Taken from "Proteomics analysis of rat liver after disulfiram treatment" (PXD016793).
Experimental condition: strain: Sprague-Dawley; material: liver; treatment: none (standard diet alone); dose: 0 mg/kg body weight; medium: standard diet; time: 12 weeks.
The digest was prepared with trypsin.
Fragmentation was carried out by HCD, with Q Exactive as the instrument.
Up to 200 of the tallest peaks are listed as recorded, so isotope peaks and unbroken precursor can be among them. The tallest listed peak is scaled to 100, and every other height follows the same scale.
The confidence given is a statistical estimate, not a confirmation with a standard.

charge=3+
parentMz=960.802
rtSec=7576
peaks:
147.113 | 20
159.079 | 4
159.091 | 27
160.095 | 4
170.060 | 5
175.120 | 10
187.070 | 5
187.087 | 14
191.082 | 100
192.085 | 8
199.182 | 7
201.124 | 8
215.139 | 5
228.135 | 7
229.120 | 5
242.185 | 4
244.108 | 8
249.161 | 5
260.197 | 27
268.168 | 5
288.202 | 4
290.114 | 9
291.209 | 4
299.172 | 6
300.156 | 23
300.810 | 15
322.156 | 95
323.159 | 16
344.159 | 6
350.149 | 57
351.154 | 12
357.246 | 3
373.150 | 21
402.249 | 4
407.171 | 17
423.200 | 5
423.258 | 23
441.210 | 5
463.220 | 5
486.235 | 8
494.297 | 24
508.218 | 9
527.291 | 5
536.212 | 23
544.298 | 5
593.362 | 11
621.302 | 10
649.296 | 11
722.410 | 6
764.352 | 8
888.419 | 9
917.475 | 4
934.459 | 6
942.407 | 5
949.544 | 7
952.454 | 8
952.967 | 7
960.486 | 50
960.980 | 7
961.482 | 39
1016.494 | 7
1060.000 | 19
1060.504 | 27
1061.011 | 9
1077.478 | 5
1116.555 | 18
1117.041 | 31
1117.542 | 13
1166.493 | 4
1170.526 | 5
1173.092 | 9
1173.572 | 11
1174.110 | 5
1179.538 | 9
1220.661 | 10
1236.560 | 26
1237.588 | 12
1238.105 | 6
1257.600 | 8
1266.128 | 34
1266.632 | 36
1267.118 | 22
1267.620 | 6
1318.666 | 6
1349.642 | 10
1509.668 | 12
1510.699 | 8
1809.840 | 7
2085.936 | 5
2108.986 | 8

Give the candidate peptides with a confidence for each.
YWGEIISQQYNYDRDNIEVAYLK (prob. 0.99)

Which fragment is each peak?
147.113: y1
159.091: Imm-W
160.095: Imm-W M+1
187.070: int. GE
201.124: int. IS
228.135: int. NI
229.120: int. EV
242.185: y2-H2O
244.108: int. WG
260.197: y2
300.156: int. GEI
322.156: a2
323.159: a2 M+1
344.159: int. SQQ
350.149: b2
351.154: b2 M+1
373.150: int. WGE
407.171: b3
423.258: y3
463.220: int. EVAY
486.235: int. WGEI
494.297: y4
508.218: a4
536.212: b4
593.362: y5
621.302: a5
649.296: b5
722.410: y6
888.419: y14++
949.544: y8
952.454: y15++
1016.494: y16++
1060.000: y17++
1060.504: y17++ M+1
1061.011: y17++ M+2
1116.555: y18++
1173.092: y19++
1220.661: y10
1237.588: y20++
1257.600: y21-NH3++
1266.128: y21++
1266.632: y21++ M+1
1318.666: y11-NH3